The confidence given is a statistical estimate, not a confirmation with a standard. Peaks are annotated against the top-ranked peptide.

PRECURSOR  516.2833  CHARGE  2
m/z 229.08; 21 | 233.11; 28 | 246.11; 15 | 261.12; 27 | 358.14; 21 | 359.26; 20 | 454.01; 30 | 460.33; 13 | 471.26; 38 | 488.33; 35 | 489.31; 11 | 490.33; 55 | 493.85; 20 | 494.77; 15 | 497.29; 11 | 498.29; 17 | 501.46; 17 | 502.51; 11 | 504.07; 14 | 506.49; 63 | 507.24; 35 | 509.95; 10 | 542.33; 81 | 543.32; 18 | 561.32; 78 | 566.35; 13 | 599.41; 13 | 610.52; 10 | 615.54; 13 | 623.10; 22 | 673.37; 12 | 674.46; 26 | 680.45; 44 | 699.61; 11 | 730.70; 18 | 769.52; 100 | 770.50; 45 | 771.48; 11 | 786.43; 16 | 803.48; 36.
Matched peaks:
m/z 246.11: y2 +AR
m/z 359.26: y3 +L
m/z 490.33: y4 +M
m/z 561.32: y5 +A
m/z 674.46: y6 +L
m/z 803.48: y7 +E
m/z 229.08: b2 +LD
m/z 358.14: b3 +E
m/z 471.26: b4 +L
m/z 542.33: b5 +A
m/z 673.37: b6 +M
m/z 786.43: b7 +L
m/z 543.32: b5 13C
Best candidate: LDELAMLAR
Probability correct: 0.99
Theoretical neutral mass: 1030.5481 Da | Share of listed intensity explained: 40% | Bond coverage: 6 of 8 | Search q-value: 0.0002 | Neutral mass: 1030.552 Da | Order taken from the database: L1-D2, A8-R9

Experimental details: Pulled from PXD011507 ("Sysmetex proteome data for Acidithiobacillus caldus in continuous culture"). Origin (species): Acidithiobacillus caldus. Experimental condition: strain: DSM 8584; genome: GCF_000175575.2; setting: axenic continuous culture, 38 °C; medium: Mackintosh basal salt medium with 5 mM potassium tetrathionate, pH 2.0. Proteins were cut into peptides with trypsin. The peptide ions were fragmented by CID; the mass spectrometer was LTQ Orbitrap Elite. Fragment m/z values are accurate only to about 0.5.